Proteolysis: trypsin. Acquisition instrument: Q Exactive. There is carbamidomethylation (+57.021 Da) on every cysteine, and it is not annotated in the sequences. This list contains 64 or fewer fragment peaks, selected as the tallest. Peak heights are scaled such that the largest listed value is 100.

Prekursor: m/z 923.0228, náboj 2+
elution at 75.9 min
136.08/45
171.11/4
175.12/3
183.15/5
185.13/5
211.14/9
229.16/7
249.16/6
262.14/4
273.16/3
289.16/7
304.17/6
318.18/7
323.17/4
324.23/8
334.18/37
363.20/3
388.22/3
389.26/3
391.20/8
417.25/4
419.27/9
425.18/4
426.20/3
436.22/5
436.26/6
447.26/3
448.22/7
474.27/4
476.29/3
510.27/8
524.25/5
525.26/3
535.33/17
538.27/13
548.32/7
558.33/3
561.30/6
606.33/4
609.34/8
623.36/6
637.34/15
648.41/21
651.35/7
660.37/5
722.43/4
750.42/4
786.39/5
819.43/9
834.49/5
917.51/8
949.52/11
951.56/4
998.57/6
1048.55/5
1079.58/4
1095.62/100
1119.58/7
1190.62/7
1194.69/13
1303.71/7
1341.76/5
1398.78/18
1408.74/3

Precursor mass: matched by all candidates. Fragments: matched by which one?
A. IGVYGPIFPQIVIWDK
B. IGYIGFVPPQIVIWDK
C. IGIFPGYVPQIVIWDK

B = IGYIGFVPPQIVIWDK.

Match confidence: 0.99
Fragment ions: 1095.62 -> y9; 136.08 -> immonium Y; 334.18 -> b3; 648.41 -> int. PPQIVI; 1398.78 -> y12; 535.33 -> int. PPQIV; 1194.69 -> y10; 419.27 -> a4; 391.20 -> int. GYIG; 448.22 -> y3; 318.18 -> int. IGF; 548.32 -> y9(2+); 651.35 -> b6; 561.30 -> y4; 998.57 -> y8; 436.26 -> int. PPQI; 623.36 -> a6; 304.17 -> int. GFV; 660.37 -> y5; 1341.76 -> y11; 722.43 -> a7; 417.25 -> int. IGFV; 171.11 -> b2; 750.42 -> b7; 262.14 -> y2; 323.17 -> int. PPQ; 447.26 -> b4